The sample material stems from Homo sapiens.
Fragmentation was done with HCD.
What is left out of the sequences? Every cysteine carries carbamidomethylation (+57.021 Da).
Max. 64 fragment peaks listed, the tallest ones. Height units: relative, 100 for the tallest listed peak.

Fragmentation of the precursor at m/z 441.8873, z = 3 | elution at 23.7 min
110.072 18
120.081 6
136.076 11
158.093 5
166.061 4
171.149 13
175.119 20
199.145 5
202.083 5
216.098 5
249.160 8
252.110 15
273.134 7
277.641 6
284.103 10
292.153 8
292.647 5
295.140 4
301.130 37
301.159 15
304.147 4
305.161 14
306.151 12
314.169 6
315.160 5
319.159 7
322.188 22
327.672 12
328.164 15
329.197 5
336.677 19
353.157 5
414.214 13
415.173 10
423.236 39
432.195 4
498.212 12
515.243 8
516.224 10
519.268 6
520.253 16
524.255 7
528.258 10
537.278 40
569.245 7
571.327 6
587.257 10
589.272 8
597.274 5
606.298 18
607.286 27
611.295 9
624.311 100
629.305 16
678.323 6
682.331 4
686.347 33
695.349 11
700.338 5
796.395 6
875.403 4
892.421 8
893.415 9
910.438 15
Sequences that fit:
1) IYHNTASNTFR (prob. 99%)
Elemental formula: C58H86N18O18
Calculated mass: 1322.6367 Da
Error: +2.5 ppm
Cleavages seen: 9 of 10
Protein match: Ena/VASP-like protein (EVL, Q9UI08)
Protein positions: 38-48
Protein's organism: Homo sapiens
Observed mass: 1322.640 Da
What each peak is: 110.072 (imm. H); 120.081 (imm. F); 136.076 (imm. Y); 158.093 (y1-NH3); 175.119 (y1); 202.083 (internal SN); 216.098 (internal NT); 249.160 (a2); 252.110 (internal HN); 273.134 (internal YH-CO); 301.130 (internal YH); 304.147 (y5-NH3^2); 305.161 (y2-NH3); 306.151 (b5-H2O^2); 322.188 (y2); 353.157 (internal HNT); 414.214 (b3); 415.173 (internal YHN); 423.236 (y3); 515.243 (y9-H2O^2); 516.224 (internal YHNT); 519.268 (y4-H2O); 520.253 (y4-NH3); 524.255 (y9^2); 528.258 (b4); 537.278 (y4); 597.274 (y10-NH3^2); 606.298 (y5-H2O); 607.286 (y5-NH3); 611.295 (b5-H2O); 624.311 (y5); 629.305 (b5); 678.323 (y6-NH3); 682.331 (b6-H2O); 695.349 (y6); 700.338 (b6); 796.395 (y7); 892.421 (y8-H2O); 893.415 (y8-NH3); 910.438 (y8)